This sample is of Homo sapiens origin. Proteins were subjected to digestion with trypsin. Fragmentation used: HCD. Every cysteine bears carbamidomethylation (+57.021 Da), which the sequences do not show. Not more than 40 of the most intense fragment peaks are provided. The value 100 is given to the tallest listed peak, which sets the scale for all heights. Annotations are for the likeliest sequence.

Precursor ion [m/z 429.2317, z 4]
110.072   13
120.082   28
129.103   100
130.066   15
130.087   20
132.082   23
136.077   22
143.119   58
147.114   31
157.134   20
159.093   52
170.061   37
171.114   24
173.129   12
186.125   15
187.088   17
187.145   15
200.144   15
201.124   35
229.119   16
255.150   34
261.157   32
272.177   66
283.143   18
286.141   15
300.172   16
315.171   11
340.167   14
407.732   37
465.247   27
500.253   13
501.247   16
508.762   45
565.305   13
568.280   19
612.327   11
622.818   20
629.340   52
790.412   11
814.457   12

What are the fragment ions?
- y1-H2O+, 129.10
- y1-NH3+, 130.09
- internal IG-CO, 143.12
- y1+, 147.11
- imm. W, 159.09
- internal IG, 171.11
- internal LS-CO, 173.13
- internal GK, 186.13
- internal LS, 201.12
- internal LD, 229.12
- y2+, 261.16
- a2+, 272.18
- internal GLD, 286.14
- b2+, 300.17
- y5++, 315.17
- y7++, 407.73
- y8++, 465.25
- y9-NH3++, 500.25
- y9++, 508.76
- y10++, 565.31
- y11++, 622.82
- y5+, 629.34
- y7+, 814.46

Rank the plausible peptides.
{"WIGLDLSN(+0.98)GKPRDNK": "99%"}

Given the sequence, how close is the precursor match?
Using the theoretical m/z of 429.2284, one obtains an error of +7.6 ppm.

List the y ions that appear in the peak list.
y1, y2, y5, y7, y8, y9, y10 and y11.